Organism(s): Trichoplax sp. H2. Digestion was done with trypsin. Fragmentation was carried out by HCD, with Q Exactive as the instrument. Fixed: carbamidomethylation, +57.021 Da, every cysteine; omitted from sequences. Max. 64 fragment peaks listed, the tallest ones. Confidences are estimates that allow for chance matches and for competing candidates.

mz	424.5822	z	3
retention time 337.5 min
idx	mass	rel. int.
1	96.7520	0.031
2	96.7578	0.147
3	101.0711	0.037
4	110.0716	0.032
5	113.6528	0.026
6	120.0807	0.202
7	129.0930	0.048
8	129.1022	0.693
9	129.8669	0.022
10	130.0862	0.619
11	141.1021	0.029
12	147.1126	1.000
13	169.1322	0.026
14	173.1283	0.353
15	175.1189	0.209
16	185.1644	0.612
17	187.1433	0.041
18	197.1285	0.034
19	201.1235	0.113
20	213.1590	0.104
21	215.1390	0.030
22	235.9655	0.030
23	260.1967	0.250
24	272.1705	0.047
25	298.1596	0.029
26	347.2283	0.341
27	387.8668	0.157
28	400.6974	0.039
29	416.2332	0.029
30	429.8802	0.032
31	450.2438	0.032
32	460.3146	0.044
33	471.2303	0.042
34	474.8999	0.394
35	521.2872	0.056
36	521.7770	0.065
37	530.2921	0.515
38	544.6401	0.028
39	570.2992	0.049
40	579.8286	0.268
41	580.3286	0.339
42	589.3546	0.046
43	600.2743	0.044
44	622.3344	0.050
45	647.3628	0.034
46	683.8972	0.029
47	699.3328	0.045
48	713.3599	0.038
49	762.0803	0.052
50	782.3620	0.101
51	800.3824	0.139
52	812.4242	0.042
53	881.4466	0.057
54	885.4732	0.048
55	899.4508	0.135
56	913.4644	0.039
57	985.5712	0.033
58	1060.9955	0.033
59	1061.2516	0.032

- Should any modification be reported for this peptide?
  No modification to report.

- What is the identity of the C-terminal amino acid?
  K (lysine).

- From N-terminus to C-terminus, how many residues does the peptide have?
  Its length is 11 residues.

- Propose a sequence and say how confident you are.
  IVQRADELSIK
ID confidence: confident

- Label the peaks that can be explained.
  y1 (147.1126) | y1-H2O (129.1022) | y1-NH3 (130.0862) | a2 (185.1644) | y9²⁺ (530.2921) | int LS-CO (173.1283) | y3 (347.2283) | y10²⁺ 13C (580.3286) | y10²⁺ (579.8286) | y2 (260.1967) | int LS (201.1235) | b2 (213.1590) | y9-NH3²⁺ (521.7770) | y9-H2O²⁺ (521.2872) | y5 (589.3546) | y4 (460.3146) | b7 (812.4242) | int QRAD (471.2303) | immonium Q (101.0711)